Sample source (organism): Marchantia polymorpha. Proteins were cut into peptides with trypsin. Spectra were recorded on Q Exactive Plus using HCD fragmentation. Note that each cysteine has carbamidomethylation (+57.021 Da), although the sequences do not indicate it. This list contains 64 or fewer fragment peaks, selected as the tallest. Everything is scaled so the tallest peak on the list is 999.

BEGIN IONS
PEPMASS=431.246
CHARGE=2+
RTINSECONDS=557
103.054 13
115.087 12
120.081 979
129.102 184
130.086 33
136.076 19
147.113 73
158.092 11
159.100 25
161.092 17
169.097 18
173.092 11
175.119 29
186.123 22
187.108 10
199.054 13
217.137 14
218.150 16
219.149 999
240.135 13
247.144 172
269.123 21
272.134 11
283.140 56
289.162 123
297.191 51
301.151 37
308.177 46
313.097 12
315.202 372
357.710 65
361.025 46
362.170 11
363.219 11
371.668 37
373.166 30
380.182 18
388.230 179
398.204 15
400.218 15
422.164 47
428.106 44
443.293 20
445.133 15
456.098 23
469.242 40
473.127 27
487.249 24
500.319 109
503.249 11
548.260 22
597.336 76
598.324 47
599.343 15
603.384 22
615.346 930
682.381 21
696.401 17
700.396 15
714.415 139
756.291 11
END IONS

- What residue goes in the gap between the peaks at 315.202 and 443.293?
  The gap amounts to 128.091; the matching residue is lysine (K) at residue mass 128.095.

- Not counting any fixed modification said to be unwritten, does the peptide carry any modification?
  Yes - deamidation on N3.

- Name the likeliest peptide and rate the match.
  FVN(+0.98)GKPAK
Certainty: 0.99

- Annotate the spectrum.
  imm(F)	120.081
y_1-H2O	129.102
y_1-NH3	130.086
y_1	147.113
PA internal	169.097
GK internal	186.123
y_2	218.150
a_2	219.149
b_2	247.144
y_3-H2O	297.191
N(+0.98)GK internal	301.151
y_6++	308.177
y_3	315.202
y_7++	357.710
b_3	362.170
N(+0.98)GKP internal	398.204
VN(+0.98)GK internal	400.218
y_4	443.293
y_5	500.319
y_6-NH3	598.324
y_6	615.346
y_7	714.415

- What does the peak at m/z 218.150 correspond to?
  m/z 218.150 is assigned as y_2, that is, the last 2 residues (AK), charge 1+.